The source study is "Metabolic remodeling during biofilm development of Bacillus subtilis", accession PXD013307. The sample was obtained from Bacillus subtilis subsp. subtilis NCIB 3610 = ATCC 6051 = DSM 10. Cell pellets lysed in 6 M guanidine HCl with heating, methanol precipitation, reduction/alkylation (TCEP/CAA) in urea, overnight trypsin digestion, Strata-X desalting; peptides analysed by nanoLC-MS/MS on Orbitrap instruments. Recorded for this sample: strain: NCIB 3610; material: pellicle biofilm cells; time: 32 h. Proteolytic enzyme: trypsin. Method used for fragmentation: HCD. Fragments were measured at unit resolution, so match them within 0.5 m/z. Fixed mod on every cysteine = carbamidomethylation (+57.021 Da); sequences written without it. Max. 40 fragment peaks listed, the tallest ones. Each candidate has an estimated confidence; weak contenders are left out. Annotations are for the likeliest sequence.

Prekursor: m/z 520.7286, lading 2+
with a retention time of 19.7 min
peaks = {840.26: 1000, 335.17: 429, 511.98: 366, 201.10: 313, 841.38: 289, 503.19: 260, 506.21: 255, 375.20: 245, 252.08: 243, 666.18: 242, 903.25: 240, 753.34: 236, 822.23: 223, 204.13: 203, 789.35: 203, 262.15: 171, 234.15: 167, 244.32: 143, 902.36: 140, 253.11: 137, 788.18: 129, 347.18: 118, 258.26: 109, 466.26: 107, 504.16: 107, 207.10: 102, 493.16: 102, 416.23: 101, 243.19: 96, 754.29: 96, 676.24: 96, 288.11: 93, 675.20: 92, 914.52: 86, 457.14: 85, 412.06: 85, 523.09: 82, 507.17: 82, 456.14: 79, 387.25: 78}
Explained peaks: 262.15 (y2) | 375.20 (y3) | 506.21 (y4) | 753.34 (y6) | 840.26 (y7) | 201.10 (b2) | 288.11 (b3) | 666.18 (b6 or y5) | 511.98 (p-H2O^2+) | 507.17 (y4 isotope) | 754.29 (y6 isotope) | 841.38 (y7 isotope)
Possible identities:
1. AESSCMISR, probability 0.99
PTMs: only the fixed ones
Elemental formula: C39H69N13O16S2
Calculated monoisotopic mass: 1039.4427 Da
Mass error: -0.0 ppm
Intensity explained: 46%
Bonds covered: 5 of 8